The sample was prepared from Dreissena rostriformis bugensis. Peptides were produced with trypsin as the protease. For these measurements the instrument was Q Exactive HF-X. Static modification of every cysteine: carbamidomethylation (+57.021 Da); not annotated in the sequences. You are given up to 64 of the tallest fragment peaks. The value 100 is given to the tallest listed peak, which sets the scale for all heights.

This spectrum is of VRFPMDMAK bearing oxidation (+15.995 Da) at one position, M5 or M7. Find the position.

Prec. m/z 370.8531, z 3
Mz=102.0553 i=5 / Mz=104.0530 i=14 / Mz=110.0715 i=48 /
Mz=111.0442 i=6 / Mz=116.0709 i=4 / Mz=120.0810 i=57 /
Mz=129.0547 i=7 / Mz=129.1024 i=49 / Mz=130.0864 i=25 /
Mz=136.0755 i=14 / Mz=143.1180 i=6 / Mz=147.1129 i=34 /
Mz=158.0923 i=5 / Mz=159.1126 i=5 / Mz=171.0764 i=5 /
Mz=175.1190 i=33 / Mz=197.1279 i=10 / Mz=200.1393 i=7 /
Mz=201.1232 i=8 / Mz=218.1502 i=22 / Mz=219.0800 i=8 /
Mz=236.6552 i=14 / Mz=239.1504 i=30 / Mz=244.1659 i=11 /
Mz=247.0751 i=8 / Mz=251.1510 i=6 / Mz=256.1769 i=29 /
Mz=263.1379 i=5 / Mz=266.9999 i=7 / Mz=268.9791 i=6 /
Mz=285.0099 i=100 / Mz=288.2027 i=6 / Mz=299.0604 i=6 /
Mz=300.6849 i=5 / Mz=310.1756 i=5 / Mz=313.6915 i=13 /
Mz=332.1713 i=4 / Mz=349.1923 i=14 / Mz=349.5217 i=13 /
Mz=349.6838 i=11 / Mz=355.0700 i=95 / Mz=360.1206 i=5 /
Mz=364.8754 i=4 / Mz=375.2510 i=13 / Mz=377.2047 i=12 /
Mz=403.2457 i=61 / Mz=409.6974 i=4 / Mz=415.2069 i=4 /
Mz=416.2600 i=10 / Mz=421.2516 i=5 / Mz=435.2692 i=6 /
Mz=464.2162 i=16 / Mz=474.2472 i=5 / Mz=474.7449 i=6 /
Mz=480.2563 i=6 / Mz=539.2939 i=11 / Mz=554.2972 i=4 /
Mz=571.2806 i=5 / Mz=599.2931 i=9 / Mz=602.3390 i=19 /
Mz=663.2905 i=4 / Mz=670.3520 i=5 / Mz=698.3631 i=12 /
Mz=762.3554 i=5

With the modification at M5, the peptide reads VRFPM(ox)DMAK. Putting the modification on M5 matches y3 at 349.1923, y4 at 464.2162 and b6 at 762.3554; putting it on M7 does not.

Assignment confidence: 0.99
Identified fragments: imm. M 104.0530, b2-NH3²⁺ 120.0810, y1-H2O 129.1024, y1-NH3 130.0864, y1 147.1129, y2-H2O 200.1393, y2-NH3 201.1232, y2 218.1502, b2-NH3 239.1504, b2 256.1769, y3 349.1923, precursor-CH4SO³⁺ 349.5217, int. PM(ox)D 360.1206, a3 375.2510, b3 403.2457, y4 464.2162, b6-CH4SO 698.3631, b6 762.3554